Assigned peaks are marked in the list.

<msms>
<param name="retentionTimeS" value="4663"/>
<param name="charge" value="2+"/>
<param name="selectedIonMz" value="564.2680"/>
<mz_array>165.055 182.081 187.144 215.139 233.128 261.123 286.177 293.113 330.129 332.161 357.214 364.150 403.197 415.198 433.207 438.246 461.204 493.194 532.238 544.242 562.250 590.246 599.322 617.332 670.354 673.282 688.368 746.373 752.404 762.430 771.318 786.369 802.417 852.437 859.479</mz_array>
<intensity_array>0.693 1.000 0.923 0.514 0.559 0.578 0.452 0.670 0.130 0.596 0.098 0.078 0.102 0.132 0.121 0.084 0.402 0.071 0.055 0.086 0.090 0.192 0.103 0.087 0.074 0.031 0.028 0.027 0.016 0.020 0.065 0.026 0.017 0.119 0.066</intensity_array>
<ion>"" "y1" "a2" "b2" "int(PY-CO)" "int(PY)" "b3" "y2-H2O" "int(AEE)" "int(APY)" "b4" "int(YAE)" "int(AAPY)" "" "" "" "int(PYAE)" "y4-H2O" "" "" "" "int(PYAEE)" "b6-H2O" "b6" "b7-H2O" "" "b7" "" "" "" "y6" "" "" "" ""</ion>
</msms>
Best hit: TLAAPYAEEY
Match confidence: 99%
Not ruled out: none
Elemental formula: C52H74N10O18
Share of listed intensity explained: 81%
Bonds covered: 6 of 9
Neutral mass: 1126.521 Da
Termini: one end was not made by the enzyme

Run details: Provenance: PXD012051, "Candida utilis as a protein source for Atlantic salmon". The sample originates from Salmo salar. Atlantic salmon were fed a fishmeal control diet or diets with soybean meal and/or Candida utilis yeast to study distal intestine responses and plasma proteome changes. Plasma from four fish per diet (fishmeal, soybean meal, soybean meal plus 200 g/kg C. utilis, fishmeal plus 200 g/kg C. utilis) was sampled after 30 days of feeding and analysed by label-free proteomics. Experimental condition: material: blood plasma. The sample was digested using trypsin. Run on Q Exactive.